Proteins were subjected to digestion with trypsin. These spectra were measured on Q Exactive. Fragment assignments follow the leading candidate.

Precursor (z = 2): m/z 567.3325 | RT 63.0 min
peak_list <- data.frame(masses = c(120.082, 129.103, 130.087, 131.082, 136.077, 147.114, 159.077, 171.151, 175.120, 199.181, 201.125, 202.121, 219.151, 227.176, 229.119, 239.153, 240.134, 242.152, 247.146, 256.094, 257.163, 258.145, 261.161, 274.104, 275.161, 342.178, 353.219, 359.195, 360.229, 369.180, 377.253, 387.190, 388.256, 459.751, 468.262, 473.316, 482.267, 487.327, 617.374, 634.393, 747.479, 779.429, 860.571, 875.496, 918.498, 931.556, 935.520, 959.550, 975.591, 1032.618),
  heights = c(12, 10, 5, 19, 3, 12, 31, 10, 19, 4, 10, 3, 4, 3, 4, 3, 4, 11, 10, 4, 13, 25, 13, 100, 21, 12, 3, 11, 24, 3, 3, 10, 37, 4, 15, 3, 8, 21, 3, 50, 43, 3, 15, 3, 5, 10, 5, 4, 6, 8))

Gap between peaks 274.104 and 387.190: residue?
Observed 113.086, residue mass 113.084, matched to leucine or isoleucine (L/I).

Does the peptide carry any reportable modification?
None to report.

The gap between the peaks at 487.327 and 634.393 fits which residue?
Here the gap is 147.066, a match for phenylalanine (F) with its residue mass of 147.068.

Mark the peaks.
147.114 (y_1) | 388.256 (y_3) | 487.327 (y_4) | 634.393 (y_5) | 747.479 (y_6) | 860.571 (y_7) | 975.591 (y_8) | 1032.618 (y_9) | 159.077 (b_2) | 274.104 (b_3) | 387.190 (b_4) | 129.103 (y_1-H2O) | 130.087 (y_1-NH3) | 257.163 (y_2-H2O) | 258.145 (y_2-NH3) | 617.374 (y_5-NH3) | 256.094 (b_3-H2O) | 369.180 (b_4-H2O) | 482.267 (b_5-H2O) | 131.082 (a_2) | 359.195 (a_4) | 199.181 (internal-LL-CO) | 201.125 (internal-DL-CO) | 219.151 (internal-FV-CO) | 227.176 (internal-LL) | 229.119 (internal-DL) | 242.152 (internal-LQ) | 247.146 (internal-FV) | 261.161 (internal-LF) | 360.229 (internal-LFV) | 473.316 (internal-LLFV) | 120.082 (F immonium)

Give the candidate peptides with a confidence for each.
TGDLLFVLQK (firm)